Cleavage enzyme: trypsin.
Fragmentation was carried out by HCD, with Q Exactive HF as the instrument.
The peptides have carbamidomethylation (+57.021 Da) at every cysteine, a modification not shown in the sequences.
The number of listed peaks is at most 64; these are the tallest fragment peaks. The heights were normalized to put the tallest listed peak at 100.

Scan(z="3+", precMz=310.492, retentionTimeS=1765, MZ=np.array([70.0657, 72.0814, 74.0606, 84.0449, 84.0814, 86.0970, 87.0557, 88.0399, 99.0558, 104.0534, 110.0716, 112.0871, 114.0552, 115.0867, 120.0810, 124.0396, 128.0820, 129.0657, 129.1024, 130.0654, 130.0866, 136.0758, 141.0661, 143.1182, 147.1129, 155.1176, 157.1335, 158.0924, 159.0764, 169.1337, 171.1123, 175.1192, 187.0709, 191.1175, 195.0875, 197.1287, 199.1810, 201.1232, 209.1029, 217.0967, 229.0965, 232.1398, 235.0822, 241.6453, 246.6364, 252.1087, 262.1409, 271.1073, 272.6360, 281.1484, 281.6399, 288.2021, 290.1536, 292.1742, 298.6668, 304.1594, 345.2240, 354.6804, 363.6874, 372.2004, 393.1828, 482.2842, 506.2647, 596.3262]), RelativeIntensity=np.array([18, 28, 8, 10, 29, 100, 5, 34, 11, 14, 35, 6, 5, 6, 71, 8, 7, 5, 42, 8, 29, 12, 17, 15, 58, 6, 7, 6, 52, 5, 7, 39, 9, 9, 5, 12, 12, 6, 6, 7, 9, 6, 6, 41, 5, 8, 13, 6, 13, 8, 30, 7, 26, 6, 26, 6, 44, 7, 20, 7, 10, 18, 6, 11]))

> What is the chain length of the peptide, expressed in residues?
It contains 8 residues.

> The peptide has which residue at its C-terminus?
It is arginine (R).

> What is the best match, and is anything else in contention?
DAFNHGIR (prob. 99%)

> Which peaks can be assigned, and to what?
86.0970 -> immonium L/I; 87.0557 -> immonium N; 88.0399 -> a(1); 110.0716 -> immonium H; 112.0871 -> immonium R-NH3; 120.0810 -> immonium F; 143.1182 -> int(GI-CO); 158.0924 -> y(1)-NH3; 159.0764 -> a(2); 171.1123 -> int(GI); 175.1192 -> y(1); 187.0709 -> b(2); 195.0875 -> int(HG); 241.6453 -> y(4)++; 252.1087 -> int(NH); 288.2021 -> y(2); 290.1536 -> y(5)-NH3++; 298.6668 -> y(5)++; 345.2240 -> y(3); 363.6874 -> y(6)-NH3++; 372.2004 -> y(6)++; 482.2842 -> y(4); 596.3262 -> y(5)

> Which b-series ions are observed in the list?
b2.

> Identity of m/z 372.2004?
The peak at m/z 372.2004 is assigned to y(6)++, which represents the last 6 residues (FNHGIR), charge 2+.